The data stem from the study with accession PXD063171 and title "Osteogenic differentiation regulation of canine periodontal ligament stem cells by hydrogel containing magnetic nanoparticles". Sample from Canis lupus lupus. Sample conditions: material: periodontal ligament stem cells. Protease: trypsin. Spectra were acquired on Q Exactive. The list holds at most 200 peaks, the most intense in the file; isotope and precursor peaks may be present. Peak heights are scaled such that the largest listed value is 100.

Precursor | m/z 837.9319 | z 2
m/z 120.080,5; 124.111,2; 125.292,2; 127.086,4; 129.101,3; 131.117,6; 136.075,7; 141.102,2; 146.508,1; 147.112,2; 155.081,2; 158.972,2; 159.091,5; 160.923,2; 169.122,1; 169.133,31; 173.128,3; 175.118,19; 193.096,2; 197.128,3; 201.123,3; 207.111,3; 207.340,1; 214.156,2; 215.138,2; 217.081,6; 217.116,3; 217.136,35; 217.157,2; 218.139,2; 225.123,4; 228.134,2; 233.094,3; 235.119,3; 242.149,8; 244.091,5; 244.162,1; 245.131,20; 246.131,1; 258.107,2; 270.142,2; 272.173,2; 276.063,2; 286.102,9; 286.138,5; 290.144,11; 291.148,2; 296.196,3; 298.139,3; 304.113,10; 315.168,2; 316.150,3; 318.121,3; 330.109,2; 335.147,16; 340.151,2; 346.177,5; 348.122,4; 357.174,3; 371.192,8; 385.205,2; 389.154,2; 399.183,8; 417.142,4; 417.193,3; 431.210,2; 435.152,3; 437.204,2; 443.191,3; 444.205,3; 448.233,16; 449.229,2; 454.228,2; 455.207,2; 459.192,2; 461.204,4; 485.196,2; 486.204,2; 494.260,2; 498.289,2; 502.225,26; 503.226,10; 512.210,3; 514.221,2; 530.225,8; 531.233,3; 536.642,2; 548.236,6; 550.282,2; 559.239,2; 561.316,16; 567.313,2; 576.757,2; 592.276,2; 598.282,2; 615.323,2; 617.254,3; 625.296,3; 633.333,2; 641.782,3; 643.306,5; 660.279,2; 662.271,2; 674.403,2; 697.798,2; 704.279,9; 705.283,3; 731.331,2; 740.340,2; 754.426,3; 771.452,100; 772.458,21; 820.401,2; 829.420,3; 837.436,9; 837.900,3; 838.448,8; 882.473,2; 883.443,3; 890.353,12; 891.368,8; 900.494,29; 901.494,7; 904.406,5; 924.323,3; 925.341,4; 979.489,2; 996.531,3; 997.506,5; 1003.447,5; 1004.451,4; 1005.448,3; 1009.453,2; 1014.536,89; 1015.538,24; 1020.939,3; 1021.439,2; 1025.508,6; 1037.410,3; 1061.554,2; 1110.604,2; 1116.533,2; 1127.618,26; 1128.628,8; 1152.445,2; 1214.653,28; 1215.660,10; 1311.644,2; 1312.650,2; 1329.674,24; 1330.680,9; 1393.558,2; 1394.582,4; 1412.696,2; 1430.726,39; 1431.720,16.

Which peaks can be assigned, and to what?
173.128: internal-SI-CO
175.118: y1
201.123: internal-SI
217.081: internal-TD
217.136: a2
218.139: a2+i
228.134: internal-IN
233.094: internal-MT
244.091: internal-NE
245.131: b2
286.102: internal-TDS-H2O
298.139: internal-DSI-H2O
304.113: internal-TDS
316.150: internal-DSI
318.121: y2-NH3
330.109: internal-MTD-H2O
335.147: y2
346.177: b3
348.122: internal-MTD
357.174: internal-INE
431.210: y3-NH3
435.152: internal-MTDS
443.191: b4-H2O
444.205: internal-SINE
448.233: y3
454.228: internal-INEP
461.204: b4
530.225: b5-H2O
531.233: b5-H2O+i
548.236: b5
561.316: y4
643.306: b6-H2O
674.403: y5
754.426: y6-NH3
771.452: y6
772.458: y6+i
829.420: parent-NH3²⁺
900.494: y7
901.494: y7+i
904.406: b8
996.531: y8-H2O
997.506: y8-NH3
1014.536: y8
1015.538: y8+i
1110.604: y9-NH3
1127.618: y9
1128.628: y9+i
1214.653: y10
1215.660: y10+i
1312.650: y11-NH3
1329.674: y11
1330.680: y11+i
1430.726: y12
1431.720: y12+i

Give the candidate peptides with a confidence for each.
LMTDSINEPILLC(+57.02)R
Certainty: 99%
Runners-up: none
Likely co-fragmented peptide: LQEVPHEGPMC(+57.02)DLLWSDPDDR [z=3] - b2 242.149, y2 290.144, b3 371.192, y4 502.225, b5 567.313, y5 617.254, y6 704.279, y8 1003.447, y9 1116.533